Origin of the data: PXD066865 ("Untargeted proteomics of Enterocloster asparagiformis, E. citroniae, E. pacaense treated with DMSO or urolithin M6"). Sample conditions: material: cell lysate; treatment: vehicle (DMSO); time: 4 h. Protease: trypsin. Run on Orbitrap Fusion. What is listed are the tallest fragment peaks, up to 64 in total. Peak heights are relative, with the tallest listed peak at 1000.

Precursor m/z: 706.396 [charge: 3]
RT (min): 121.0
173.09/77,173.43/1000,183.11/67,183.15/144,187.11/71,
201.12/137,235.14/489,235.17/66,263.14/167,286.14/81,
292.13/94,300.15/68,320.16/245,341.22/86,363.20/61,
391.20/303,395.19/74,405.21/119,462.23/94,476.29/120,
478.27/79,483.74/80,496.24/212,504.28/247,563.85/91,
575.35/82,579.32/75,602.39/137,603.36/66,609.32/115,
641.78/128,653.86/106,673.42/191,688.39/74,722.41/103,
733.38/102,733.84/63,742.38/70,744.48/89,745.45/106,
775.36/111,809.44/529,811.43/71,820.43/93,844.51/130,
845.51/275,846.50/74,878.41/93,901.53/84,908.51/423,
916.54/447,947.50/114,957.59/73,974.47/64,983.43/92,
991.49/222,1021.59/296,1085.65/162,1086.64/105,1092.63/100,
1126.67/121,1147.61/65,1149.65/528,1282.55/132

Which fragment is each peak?
602.39 y6, 673.42 y7 +A, 744.48 y8 +A, 845.51 y9 +T, 916.54 y10 +A, 1126.67 y12 +PI, 563.85 y12++, 263.14 b2 +VY, 391.20 b3 +Q, 462.23 b4 +A, 733.38 b7 +GTL, 820.43 b8 +S, 991.49 b10 +GN, 974.47 b10-NH3, 235.14 a2, 363.20 a3

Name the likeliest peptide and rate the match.
VYQAGTLSGNPIATAAGIATLK
Chance of being right: 90%
Could also be: n/a

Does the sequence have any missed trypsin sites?
The peptide contains none.